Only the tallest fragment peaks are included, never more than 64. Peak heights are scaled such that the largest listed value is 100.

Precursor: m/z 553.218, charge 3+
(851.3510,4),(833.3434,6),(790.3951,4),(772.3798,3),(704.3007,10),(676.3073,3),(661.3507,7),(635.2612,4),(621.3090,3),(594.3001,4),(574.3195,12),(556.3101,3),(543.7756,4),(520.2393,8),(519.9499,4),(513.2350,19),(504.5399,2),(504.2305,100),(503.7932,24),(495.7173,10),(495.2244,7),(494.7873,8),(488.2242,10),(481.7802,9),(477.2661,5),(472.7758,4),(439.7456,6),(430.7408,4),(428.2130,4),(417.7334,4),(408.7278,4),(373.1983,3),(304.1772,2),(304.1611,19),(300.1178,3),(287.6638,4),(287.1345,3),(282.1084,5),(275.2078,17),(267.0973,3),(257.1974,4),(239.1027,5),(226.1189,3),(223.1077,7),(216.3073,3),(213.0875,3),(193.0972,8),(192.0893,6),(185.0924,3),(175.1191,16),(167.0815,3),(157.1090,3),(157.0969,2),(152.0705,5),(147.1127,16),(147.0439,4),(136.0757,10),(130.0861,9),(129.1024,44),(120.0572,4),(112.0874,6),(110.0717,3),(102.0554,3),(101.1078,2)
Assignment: unknown
Precursor neutral mass: 1656.632 Da

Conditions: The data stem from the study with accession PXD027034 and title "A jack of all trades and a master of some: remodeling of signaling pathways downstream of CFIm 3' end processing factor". Organism of origin: Homo sapiens. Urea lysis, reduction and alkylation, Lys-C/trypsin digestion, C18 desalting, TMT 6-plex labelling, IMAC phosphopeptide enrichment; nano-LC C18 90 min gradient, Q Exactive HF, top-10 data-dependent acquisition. Experimental condition: material: cultured cells (cell line). For these measurements the instrument was Q Exactive HF.